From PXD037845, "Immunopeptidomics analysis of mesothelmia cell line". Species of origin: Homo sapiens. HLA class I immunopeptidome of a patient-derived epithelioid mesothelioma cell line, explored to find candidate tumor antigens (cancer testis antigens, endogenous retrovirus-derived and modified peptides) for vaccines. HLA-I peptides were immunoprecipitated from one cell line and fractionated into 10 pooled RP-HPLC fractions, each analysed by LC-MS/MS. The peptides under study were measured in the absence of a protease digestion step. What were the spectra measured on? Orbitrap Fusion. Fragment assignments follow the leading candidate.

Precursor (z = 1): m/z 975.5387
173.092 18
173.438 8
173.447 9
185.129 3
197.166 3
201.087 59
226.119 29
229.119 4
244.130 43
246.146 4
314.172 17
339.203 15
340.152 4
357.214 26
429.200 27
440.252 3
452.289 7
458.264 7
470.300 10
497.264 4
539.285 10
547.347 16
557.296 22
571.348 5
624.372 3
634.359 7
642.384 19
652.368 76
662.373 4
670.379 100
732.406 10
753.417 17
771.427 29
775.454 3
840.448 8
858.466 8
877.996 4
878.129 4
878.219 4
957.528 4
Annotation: y5 547.347, y6 +D 662.373, y7 +L 775.454, b2 +AE 201.087, b3 +L 314.172, b4 +D 429.200, b5 +K 557.296, b6 +L 670.379, b7 +T 771.427, b8 +S 858.466, b5-H2O 539.285, b6-H2O 652.368, b7-H2O 753.417, b8-H2O 840.448, a2 173.092, a6 642.384, prec-H2O 957.528, internal-LD 229.119, internal-DK 244.130, internal-LDK 357.214, internal-DKLT 458.264, internal-LDKL 470.300
Candidate peptides:
#1 AELDKLTSV	very strong
Theoretical neutral mass: 974.5284 Da
Error: +3.1 ppm
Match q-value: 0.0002
Protein's organism: Homo sapiens
Measured neutral mass: 974.531 Da
Order not shown by the fragments: A1-E2